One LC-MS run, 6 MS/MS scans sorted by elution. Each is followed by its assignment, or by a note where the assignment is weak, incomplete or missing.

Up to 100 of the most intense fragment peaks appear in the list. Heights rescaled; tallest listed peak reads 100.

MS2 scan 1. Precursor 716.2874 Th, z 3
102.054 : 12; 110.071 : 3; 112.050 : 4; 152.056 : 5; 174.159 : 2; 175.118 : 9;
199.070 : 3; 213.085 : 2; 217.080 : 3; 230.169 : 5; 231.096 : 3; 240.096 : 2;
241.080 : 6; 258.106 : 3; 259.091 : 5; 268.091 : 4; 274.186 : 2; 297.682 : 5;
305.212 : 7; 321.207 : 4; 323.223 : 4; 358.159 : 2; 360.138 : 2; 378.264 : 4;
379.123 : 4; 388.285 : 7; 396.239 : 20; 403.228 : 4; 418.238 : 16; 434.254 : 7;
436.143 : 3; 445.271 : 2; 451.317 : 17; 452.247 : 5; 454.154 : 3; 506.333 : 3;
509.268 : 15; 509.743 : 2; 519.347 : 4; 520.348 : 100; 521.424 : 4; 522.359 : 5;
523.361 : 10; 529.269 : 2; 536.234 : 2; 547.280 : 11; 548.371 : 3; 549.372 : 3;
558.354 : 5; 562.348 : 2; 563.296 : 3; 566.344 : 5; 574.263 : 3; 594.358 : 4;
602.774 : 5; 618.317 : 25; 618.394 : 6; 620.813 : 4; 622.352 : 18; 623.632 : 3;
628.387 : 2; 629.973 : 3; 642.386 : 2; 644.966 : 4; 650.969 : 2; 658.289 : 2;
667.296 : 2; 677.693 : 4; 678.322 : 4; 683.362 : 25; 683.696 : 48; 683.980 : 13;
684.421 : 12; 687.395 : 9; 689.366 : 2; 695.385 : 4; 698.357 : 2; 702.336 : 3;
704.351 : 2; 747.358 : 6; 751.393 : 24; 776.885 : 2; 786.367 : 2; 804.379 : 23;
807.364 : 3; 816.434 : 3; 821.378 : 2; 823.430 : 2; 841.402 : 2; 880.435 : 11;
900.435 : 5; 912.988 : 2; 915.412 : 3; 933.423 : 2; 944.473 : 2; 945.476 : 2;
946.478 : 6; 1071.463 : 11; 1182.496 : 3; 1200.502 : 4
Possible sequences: {"(tmtpro)-M(ox)GLEES(ph)S(ph)EGEAEGSVR": "99%"}
Peak assignments: 175.118: y1, 274.186: y2, 418.238: y4, 547.280: y5, 618.317: y6, 747.358: y7, 804.379: y8, 933.423: y9, 452.247: b1, 509.268: b2, 622.352: b3, 751.393: b4, 880.435: b5, 529.269: y5-18, 786.367: y8-18, 915.412: y9-18, 445.271: b2-64, 558.354: b3-64, 687.395: b4-64, 816.434: b5-64, 594.358: a3, 240.096: int. GEA-18, 258.106: int. GEA, 102.054: imm. E, 305.212: intact tag

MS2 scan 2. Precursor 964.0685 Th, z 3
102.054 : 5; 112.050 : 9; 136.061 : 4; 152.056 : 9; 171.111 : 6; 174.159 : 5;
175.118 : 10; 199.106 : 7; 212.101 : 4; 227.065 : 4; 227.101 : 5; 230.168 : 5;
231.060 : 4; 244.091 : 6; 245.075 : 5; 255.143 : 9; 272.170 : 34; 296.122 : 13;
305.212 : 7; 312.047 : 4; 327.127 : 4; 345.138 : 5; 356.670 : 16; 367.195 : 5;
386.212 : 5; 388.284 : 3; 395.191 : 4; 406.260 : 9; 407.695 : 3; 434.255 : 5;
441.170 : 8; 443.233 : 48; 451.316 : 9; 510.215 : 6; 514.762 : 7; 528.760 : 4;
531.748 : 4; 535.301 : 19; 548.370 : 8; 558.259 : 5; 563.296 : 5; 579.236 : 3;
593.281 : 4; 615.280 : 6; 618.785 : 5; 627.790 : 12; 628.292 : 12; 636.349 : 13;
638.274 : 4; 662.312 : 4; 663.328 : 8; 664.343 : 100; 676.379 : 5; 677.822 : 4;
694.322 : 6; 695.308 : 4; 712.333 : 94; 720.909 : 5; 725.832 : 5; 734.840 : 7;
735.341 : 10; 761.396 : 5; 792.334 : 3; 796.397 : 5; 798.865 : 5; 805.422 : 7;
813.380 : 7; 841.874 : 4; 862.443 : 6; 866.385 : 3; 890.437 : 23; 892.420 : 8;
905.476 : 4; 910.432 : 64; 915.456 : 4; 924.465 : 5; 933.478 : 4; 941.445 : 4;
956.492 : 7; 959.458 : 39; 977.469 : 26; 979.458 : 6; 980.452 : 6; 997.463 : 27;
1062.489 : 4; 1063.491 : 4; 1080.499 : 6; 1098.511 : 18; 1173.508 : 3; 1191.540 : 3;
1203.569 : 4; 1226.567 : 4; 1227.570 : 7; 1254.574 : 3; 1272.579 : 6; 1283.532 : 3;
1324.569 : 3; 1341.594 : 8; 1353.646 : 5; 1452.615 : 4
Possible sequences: {"(tmtpro)-TEEPES(ph)PES(ph)VDQTSPTPGDGNPR": "60%"}
Peak assignments: 175.118: y1, 272.170: y2, 386.212: y3, 443.233: y4, 558.259: y5, 615.280: y6, 712.333: y7, 356.670: y7^2, 813.380: y8, 910.432: y9, 997.463: y10, 1098.511: y11, 1226.567: y12, 1341.594: y13, 406.260: b1, 535.301: b2, 664.343: b3, 761.396: b4, 890.437: b5, 1283.532: b8, 255.143: y2-17, 694.322: y7-18, 695.308: y7-17, 892.420: y9-18, 979.458: y10-18, 1080.499: y11-18, 1324.569: y13-17, 959.458: b6-98, 636.349: a3, 862.443: a5, 171.111: int. PT-28, 199.106: int. PT, 212.101: int. NP, 227.101: int. EP, 244.091: int. DQ, 327.127: int. PGDG, 345.138: int. DQT, 441.170: int. PGDGN, 102.054: imm. E, 305.212: intact tag, 980.452: y10-18 iso1

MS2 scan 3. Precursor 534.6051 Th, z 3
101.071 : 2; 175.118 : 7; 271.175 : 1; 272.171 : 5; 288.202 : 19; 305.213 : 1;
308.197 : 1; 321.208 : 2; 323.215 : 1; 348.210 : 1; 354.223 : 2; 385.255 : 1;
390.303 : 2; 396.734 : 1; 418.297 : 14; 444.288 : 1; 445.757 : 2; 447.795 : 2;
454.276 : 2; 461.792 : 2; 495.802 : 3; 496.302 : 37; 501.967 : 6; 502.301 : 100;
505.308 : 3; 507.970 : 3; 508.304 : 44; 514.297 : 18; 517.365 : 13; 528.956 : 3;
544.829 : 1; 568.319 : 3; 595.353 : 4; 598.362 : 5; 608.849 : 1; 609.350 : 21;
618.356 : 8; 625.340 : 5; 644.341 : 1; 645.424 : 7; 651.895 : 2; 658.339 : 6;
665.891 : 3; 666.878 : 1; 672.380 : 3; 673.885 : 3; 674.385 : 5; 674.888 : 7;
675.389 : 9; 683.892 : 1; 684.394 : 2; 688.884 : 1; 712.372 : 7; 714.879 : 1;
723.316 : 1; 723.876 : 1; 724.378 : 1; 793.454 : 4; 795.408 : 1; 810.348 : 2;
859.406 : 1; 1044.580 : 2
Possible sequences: {"(tmtpro)-IVQM(ox)SGNS(ph)LPR": "98%"}
Peak assignments: 175.118: y1, 272.171: y2, 385.255: y3, 723.316: y6, 810.348: y7, 418.297: b1, 517.365: b2, 645.424: b3, 454.276: y4-98, 568.319: y5-98, 625.340: y6-98, 712.372: y7-98, 859.406: y8-98, 390.303: a1, 101.071: imm. Q, 305.213: intact tag

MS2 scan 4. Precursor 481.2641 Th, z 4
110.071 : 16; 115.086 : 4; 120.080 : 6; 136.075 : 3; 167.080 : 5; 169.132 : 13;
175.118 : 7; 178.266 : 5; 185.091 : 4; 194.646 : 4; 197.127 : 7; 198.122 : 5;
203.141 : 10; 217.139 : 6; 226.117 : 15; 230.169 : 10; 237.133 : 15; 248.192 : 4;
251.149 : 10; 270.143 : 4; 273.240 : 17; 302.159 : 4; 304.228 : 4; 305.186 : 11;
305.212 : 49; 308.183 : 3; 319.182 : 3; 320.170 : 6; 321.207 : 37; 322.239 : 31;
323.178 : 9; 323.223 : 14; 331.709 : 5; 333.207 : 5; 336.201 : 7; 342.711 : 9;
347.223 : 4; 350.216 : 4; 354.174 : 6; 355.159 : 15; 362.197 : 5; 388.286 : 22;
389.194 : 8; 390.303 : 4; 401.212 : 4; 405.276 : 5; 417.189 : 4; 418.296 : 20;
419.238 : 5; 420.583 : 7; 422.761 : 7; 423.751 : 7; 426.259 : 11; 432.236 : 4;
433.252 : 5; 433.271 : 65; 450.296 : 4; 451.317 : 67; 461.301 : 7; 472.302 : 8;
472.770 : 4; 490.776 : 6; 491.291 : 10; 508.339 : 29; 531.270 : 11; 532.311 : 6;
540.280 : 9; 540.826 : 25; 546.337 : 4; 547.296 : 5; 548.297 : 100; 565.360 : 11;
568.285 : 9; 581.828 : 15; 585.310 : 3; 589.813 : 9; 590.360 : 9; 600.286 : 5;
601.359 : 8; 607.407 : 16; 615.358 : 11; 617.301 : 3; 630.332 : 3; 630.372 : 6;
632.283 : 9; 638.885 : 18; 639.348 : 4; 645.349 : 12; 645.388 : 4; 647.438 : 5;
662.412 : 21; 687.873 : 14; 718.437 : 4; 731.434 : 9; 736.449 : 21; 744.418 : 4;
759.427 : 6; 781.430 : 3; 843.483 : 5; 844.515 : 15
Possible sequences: {"(tmtpro)-QDPVVHLS(ph)PNK(tmtpro)": "98%"}
Peak assignments: 451.317: y1, 565.360: y2, 662.412: y3, 331.709: y3^2, 540.280: y6^2, 589.813: y7^2, 639.348: y8^2, 687.873: y9^2, 433.271: b1, 548.297: b2, 645.349: b3, 744.418: b4, 843.483: b5, 490.776: b6^2, 645.388: y3-17, 731.434: y4-98, 844.515: y5-98, 422.761: y5-98^2, 491.291: y6-98^2, 540.826: y7-98^2, 590.360: y8-98^2, 638.885: y9-98^2, 531.270: b2-17, 581.828: b8-98^2, 405.276: a1, 169.132: int. PV-28, 197.127: int. PV, 237.133: int. VH, 251.149: int. HL, 336.201: int. VVH, 350.216: int. VHL, 433.252: int. PVVH, 546.337: int. PVVHL, 110.071: imm. H, 305.212: intact tag

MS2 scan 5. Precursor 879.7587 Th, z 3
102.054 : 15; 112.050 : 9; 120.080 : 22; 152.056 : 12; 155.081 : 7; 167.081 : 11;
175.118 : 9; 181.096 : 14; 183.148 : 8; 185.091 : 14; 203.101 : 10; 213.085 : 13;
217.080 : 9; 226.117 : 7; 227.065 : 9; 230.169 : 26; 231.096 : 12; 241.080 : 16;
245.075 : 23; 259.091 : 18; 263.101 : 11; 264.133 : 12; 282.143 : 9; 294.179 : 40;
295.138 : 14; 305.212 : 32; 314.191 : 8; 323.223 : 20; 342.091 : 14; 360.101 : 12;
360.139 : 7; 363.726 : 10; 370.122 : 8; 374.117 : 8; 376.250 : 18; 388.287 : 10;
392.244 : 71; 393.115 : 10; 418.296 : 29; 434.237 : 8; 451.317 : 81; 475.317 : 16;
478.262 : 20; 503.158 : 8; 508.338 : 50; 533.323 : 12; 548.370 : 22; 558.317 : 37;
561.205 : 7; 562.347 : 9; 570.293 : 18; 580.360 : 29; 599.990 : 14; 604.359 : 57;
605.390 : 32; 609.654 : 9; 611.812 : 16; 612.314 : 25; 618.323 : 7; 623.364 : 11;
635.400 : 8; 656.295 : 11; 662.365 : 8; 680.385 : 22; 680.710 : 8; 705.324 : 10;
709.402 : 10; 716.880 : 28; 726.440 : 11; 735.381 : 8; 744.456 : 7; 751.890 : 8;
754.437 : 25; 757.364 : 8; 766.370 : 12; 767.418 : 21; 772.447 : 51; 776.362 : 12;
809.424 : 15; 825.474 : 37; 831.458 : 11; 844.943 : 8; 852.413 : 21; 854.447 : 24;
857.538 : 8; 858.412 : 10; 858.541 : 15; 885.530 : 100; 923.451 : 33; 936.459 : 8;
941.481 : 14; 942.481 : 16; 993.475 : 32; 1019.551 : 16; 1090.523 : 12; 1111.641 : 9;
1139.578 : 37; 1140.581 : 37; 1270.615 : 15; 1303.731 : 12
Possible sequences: {"(tmtpro)-SPS(ph)PVAPSPLT(ph)PTSSSGDGK(tmtpro)": "70%", "(tmtpro)-SPS(ph)PVAPS(ph)PLTPTSSSGDGK(tmtpro)": "30%"}
The doubt is over which residue is modified.
Peak assignments (first sequence): 451.317: y1, 508.338: y2, 623.364: y3, 680.385: y4, 767.418: y5, 854.447: y6, 941.481: y7, 1139.578: y9, 570.293: y9^2, 392.244: b1, 656.295: b3, 852.413: b5, 923.451: b6, 611.812: y10-98^2, 716.880: y12-98^2, 558.317: b3-98, 754.437: b5-98, 825.474: b6-98, 264.133: int. PSP-18, 282.143: int. PSP, 305.212: intact tag, 942.481: y7 iso1, 1140.581: y9 iso1

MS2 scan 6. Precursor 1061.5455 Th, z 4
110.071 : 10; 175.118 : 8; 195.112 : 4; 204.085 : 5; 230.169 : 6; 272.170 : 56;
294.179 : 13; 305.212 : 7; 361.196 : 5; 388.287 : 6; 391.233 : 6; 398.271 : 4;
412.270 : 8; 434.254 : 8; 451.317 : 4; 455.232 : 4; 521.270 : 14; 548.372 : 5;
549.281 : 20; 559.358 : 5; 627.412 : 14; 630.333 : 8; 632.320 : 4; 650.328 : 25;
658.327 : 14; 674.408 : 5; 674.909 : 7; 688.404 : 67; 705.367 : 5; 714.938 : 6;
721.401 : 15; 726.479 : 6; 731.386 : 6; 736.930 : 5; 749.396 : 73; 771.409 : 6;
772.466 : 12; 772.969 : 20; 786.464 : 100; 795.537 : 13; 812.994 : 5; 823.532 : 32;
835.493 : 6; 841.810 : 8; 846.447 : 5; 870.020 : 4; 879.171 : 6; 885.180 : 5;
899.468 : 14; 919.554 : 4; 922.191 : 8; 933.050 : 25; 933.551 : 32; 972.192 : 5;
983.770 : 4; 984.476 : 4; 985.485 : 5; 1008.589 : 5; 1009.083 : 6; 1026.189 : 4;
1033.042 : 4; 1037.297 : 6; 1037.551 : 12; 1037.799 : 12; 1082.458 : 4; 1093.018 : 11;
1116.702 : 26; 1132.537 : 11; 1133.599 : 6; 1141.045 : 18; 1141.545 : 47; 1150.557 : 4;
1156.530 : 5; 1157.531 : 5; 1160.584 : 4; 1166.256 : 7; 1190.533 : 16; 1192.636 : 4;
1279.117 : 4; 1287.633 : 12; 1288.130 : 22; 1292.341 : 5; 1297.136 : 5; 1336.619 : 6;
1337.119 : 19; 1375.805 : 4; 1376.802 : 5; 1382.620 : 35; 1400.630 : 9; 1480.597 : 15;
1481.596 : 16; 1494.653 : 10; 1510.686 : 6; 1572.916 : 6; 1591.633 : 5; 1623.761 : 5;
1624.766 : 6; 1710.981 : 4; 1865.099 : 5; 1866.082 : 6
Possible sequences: {"(tmtpro)-EDTVPPK(tmtpro)PVPPVPPPTQHLQPEGDVSQQSGGS(ph)PR": "90%", "(tmtpro)-EDTVPPK(tmtpro)PVPPVPPPTQHLQPEGDVSQQS(ph)GGSPR": "5%"}
The doubt is over which residue is modified.
Peak assignments (first sequence): 175.118: y1, 272.170: y2, 1082.458: y10, 1480.597: y14, 1336.619: y25^2, 434.254: b1, 549.281: b2, 650.328: b3, 749.396: b4, 846.447: b5, 1375.805: b7, 688.404: b7^2, 736.930: b8^2, 786.464: b9^2, 1865.099: b12, 933.050: b12^2, 879.171: b19^3, 455.232: y5-98, 984.476: y10-98, 1156.530: y12-98, 1382.620: y14-98, 1510.686: y15-98, 1591.633: y15-17, 1623.761: y16-98, 1141.045: y22-98^2, 1287.633: y25-98^2, 632.320: b3-18, 731.386: b4-18, 721.401: a4, 195.112: int. PP, 294.179: int. VPP, 391.233: int. PVPP, 521.270: int. PPPTQ, 627.412: int. PPK(tmtpro), 658.327: int. PPPTQH, 705.367: int. PTQHLQ, 726.479: int. VPPK(tmtpro), 823.532: int. PPK(tmtpro)PV, 110.071: imm. H, 305.212: intact tag, 933.551: b12^2 iso1, 1141.545: y22-98^2 iso1, 1157.531: y12-98 iso1, 1288.130: y25-98^2 iso1, 1337.119: y25^2 iso1, 1376.802: b7 iso1, 1481.596: y14 iso1, 1624.766: y16-98 iso1

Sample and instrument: Phosphoproteomics runs (pSer/pThr/pTyr) of TMT-labelled multiplexed samples, acquired in several TMT batches, each fractionated before LC-MS. Recorded for this sample: fraction: 1. Peptides were generated by digestion with trypsin. Frag. method: HCD.